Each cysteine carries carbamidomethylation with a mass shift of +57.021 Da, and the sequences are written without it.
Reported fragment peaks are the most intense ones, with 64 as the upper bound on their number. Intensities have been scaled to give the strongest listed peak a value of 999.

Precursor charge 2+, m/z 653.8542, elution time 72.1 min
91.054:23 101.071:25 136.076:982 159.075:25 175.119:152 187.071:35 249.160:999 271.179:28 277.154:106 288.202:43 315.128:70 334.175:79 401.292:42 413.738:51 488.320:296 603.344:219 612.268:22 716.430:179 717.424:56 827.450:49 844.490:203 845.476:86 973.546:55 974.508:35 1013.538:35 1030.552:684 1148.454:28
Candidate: YIGEQIDSILR
P(correct): 99%
Alternative assignments: -
Explained intensity: 95%; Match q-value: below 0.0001; Protein: Glycosyl transferase, group 2 family protein (cps2F, A0A0H2ZPF7); Measured neutral mass: 1305.694 Da; Stretches of unproven order: Y1-I2
Identified fragments:
* 101.071 = imm(Q)
* 136.076 = imm(Y)
* 159.075 = int GE-28
* 175.119 = y1
* 187.071 = int GE
* 249.160 = a2
* 271.179 = y2-17
* 277.154 = b2
* 288.202 = y2
* 315.128 = int GEQ
* 334.175 = b3
* 401.292 = y3
* 413.738 = y7-18^2
* 488.320 = y4
* 603.344 = y5
* 716.430 = y6
* 827.450 = y7-17
* 844.490 = y7
* 973.546 = y8
* 1013.538 = y9-17
* 1030.552 = y9

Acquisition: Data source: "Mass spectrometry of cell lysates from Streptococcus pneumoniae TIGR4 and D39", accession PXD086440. Species listed for the study: Streptococcus pneumoniae TIGR4 and Streptococcus pneumoniae D39. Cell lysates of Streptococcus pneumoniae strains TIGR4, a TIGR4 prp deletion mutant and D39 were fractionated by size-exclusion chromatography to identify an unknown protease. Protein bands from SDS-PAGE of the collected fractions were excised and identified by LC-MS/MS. The sample: strain: D39; genotype: wild type; material: cell lysate; extract: size-exclusion fractions 4-5, >10 kDa, SDS-PAGE band. Cleaved with trypsin. Which instrument? Q Exactive HF.